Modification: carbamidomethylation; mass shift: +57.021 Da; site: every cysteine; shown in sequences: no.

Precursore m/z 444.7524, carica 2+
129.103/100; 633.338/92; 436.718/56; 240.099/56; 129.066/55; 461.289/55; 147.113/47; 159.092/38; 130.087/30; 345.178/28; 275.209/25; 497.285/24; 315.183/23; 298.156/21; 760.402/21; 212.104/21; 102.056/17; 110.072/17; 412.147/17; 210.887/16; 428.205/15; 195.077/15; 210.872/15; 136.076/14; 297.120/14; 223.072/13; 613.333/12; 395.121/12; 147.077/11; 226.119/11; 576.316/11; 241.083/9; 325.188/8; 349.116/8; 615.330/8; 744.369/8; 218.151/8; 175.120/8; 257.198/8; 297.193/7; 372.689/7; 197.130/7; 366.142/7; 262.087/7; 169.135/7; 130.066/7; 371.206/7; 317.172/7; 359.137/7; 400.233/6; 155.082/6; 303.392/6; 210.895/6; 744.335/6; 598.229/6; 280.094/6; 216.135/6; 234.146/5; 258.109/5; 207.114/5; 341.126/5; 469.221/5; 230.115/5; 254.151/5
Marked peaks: 102.056 imm(E); 110.072 imm(H); 129.103 y1-H2O; 130.087 y1-NH3; 147.113 y1; 216.135 y2-H2O; 234.146 y2; 371.206 y3; 613.333 y5; 760.402 y6
Matches:
#1 KFLEHSK (very likely)
Mods: none
Formula: C41H65N11O11
Calculated mass: 887.4865 Da
Matched intensity: 23%
Precursor neutral mass: 887.490 Da

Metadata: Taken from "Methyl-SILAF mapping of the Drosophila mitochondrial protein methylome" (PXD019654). Source species: Drosophila melanogaster. The proteins underwent trypsin digestion. Ion dissociation was performed by HCD.